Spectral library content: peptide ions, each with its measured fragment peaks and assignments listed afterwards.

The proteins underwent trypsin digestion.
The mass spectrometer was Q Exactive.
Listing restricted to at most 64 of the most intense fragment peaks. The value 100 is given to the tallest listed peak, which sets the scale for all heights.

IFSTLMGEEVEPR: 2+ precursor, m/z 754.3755
101.07 ... 3
110.07 ... 5
115.09 ... 4
120.08 ... 80 (imm(F))
129.10 ... 7
130.05 ... 2
130.09 ... 3
136.08 ... 10
147.11 ... 4
158.09 ... 5 (y1-NH3)
169.13 ... 6
171.08 ... 9 (int ST-H2O)
175.12 ... 15 (y1)
187.07 ... 5 (int GE)
187.14 ... 8 (int TL-CO)
189.09 ... 7 (int ST)
197.13 ... 3 (int TL-H2O)
199.18 ... 2
203.10 ... 4
207.11 ... 8 (int FS-CO)
215.14 ... 7 (int TL)
217.08 ... 6
217.14 ... 4 (int LM-CO)
227.17 ... 3
229.12 ... 4 (int EV)
233.16 ... 63 (a2)
235.11 ... 6 (int FS)
238.15 ... 2
244.17 ... 3
245.08 ... 2
245.13 ... 6 (int LM)
255.14 ... 18 (y2-NH3)
261.16 ... 34 (b2)
266.15 ... 4
272.17 ... 100 (y2)
284.16 ... 17 (int STL-H2O)
300.13 ... 9
301.23 ... 2
302.17 ... 4 (int STL)
316.11 ... 6 (int GEE)
318.14 ... 18
329.22 ... 2
330.18 ... 9 (b3-H2O)
348.19 ... 4 (b3)
383.20 ... 2 (y3-H2O)
401.21 ... 6 (y3)
413.22 ... 7
431.23 ... 14 (b4-H2O)
447.15 ... 2 (int MGEE)
500.28 ... 15 (y4)
629.32 ... 16 (y5)
631.31 ... 2
758.36 ... 9 (y6)
815.39 ... 85 (y7)
817.38 ... 3
946.43 ... 93 (y8)
948.42 ... 12
1059.51 ... 30 (y9)
1061.49 ... 3
1160.55 ... 19 (y10)
1162.57 ... 4
1247.59 ... 60 (y11)
1249.58 ... 9
1394.66 ... 6 (y12)
Estimated confidence: 99%

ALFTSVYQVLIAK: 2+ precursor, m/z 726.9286
105.61 ... 2
112.02 ... 6
120.08 ... 100 (imm(F))
125.45 ... 2
129.10 ... 14 (y1-H2O)
136.08 ... 11 (imm(Y))
147.11 ... 12 (y1)
150.22 ... 2
157.13 ... 40 (a2)
157.50 ... 3
159.11 ... 2
176.11 ... 5
180.10 ... 8
185.13 ... 23 (b2)
218.15 ... 12 (y2)
221.13 ... 7 (int FT-CO)
225.12 ... 3
227.17 ... 4 (int LI)
228.14 ... 4
231.11 ... 4 (int FT-H2O)
233.16 ... 4
249.12 ... 7 (int FT)
287.18 ... 3
292.13 ... 16 (int YQ)
318.14 ... 7
331.23 ... 12 (y3)
332.20 ... 3 (b3)
353.22 ... 4
370.69 ... 3
391.20 ... 12 (int VYQ)
444.32 ... 6 (y4)
490.26 ... 3 (int VYQV)
543.38 ... 4 (y5)
577.29 ... 5
603.35 ... 3
684.56 ... 3
834.50 ... 7 (y7)
939.36 ... 4
1020.60 ... 5 (y9)
1121.65 ... 6 (y10)
Estimated confidence: 99%

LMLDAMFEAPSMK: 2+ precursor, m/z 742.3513
102.06 ... 4 (imm(E))
104.05 ... 34 (imm(M))
110.07 ... 4
120.08 ... 35 (imm(F))
124.11 ... 7
129.10 ... 26 (y1-H2O)
130.07 ... 6
130.09 ... 9 (y1-NH3)
136.08 ... 16
143.12 ... 7
147.11 ... 20 (y1)
157.13 ... 3
167.05 ... 24
169.13 ... 100
171.13 ... 4
172.12 ... 4
175.09 ... 25
175.12 ... 4
183.11 ... 6
185.09 ... 5
187.07 ... 5
193.44 ... 3
199.18 ... 7
201.12 ... 14
203.08 ... 38
213.16 ... 6
217.14 ... 76 (a2)
225.04 ... 6
226.15 ... 5
227.17 ... 3
229.12 ... 17
233.16 ... 6
239.09 ... 4
244.17 ... 40
245.13 ... 39 (b2)
256.13 ... 5 (int APS)
277.12 ... 7
278.15 ... 13 (y2)
284.20 ... 6
299.06 ... 62
300.16 ... 28 (int LDA)
316.13 ... 5 (int PSM)
316.17 ... 5
318.11 ... 5 (int DAM)
334.14 ... 4
344.97 ... 4
348.16 ... 4 (y3-NH3)
359.03 ... 22
360.16 ... 5 (int MLD)
365.18 ... 5 (y3)
431.19 ... 4 (int MLDA)
440.53 ... 4
442.38 ... 15
444.23 ... 4 (y4-H2O)
462.24 ... 95 (y4)
533.27 ... 34 (y5)
621.55 ... 4
632.25 ... 4
809.38 ... 10 (y7)
810.41 ... 6
940.43 ... 7 (y8)
1126.48 ... 7 (y10)
1174.59 ... 6
1239.57 ... 8 (y11)
Estimated confidence: 99%